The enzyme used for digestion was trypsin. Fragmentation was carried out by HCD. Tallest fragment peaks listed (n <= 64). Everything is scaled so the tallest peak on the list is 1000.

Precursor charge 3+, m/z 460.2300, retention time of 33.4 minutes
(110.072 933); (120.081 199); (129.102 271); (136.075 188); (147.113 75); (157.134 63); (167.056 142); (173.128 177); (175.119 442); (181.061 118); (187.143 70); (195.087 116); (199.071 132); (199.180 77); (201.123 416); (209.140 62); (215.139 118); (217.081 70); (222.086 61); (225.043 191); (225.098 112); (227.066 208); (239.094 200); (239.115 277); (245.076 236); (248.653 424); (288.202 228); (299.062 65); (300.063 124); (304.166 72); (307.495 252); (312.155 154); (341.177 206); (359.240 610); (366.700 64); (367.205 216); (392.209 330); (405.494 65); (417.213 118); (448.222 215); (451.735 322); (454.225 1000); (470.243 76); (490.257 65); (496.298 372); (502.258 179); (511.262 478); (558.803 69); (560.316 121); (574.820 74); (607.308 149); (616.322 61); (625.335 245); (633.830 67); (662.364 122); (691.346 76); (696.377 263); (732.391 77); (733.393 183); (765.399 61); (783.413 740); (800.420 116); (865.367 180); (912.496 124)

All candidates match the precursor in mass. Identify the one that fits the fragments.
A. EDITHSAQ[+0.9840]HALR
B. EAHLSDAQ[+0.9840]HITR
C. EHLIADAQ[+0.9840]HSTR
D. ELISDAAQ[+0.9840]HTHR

Answer: A

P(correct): 0.99
Fragment ions:
ion	m/z
imm H	110.072
y(1)	175.119
IT-CO internal	187.143
IT internal	215.139
a(2)	217.081
HS internal	225.098
b(2)-H2O	227.066
TH internal	239.115
b(2)	245.076
y(4)(2+)	248.653
y(2)	288.202
y(9)(3+)	341.177
y(3)	359.240
y(7)(2+)	392.209
y(11)(3+)	417.213
y(8)-H2O(2+)	451.735
parent-H2O(3+)	454.225
y(4)	496.298
y(9)-H2O(2+)	502.258
y(9)(2+)	511.262
y(10)-H2O(2+)	558.803
y(6)	696.377
y(7)-H2O	765.399
y(7)	783.413
b(8)-H2O	865.367